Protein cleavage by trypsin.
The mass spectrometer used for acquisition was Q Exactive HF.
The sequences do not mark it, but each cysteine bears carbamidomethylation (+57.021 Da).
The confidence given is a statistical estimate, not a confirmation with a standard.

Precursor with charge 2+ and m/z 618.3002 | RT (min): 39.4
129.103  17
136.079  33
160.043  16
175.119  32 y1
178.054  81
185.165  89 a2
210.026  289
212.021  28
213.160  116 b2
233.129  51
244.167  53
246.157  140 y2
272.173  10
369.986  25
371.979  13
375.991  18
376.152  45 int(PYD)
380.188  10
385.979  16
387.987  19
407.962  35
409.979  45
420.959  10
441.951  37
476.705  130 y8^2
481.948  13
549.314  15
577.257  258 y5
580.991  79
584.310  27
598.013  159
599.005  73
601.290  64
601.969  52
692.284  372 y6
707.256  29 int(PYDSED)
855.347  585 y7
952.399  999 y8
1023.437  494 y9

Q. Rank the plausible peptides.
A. VLAPYDSEDAR
Match confidence: 0.99
Runners-up: none

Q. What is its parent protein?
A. Pyruvate dehydrogenase E1 component subunit beta (CHLRE_16g677026v5, A8JBC6), residues 171 to 181.

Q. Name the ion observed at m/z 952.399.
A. The m/z 952.399 peak is y8, meaning the last 8 residues (PYDSEDAR), charge 1+.